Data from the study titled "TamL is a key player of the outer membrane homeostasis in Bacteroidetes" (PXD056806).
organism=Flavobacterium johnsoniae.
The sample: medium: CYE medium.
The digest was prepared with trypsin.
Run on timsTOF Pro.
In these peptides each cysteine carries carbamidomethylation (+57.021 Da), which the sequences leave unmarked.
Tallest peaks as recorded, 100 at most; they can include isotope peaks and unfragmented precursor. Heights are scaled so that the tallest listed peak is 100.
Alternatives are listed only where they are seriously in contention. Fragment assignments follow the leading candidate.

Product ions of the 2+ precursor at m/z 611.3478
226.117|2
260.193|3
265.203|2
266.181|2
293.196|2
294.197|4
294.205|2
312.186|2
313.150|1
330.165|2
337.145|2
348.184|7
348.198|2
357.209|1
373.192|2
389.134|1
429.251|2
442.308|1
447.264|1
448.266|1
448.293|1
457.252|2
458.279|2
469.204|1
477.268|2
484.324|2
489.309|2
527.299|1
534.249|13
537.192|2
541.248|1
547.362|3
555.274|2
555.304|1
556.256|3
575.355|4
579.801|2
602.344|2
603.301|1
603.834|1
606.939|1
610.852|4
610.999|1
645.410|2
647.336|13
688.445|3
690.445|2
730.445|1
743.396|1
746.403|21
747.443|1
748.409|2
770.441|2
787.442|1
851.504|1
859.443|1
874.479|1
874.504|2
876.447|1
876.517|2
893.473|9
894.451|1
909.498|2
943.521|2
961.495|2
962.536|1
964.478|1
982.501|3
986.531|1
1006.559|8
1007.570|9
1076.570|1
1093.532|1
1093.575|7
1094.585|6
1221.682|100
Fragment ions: 348.184 (y3); 534.249 (y5); 647.336 (y6); 746.403 (y7); 893.473 (y8); 1006.559 (y9); 1093.575 (y10); 575.355 (b5); 688.445 (b6); 874.504 (b8); 876.447 (y8-NH3); 1076.570 (y10-NH3); 458.279 (b4-H2O); 943.521 (b9-H2O); 547.362 (a5); 602.344 (precursor-H2O 2+); 1221.682 (precursor); 1007.570 (y9 13C); 1094.585 (y10 13C)
Best match: KSLFVLGESNK
Estimated probability: 99%
Precursor mass error: +3.7 ppm
Intensity explained: 71%
Bond coverage: 7 of 10
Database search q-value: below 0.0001
From protein: Large ribosomal subunit protein uL4 (rplD, A5FMY0)
Protein positions: 152-162
Species: Flavobacterium johnsoniae
Residues whose order the peaks leave open: G7-E8, S9-K11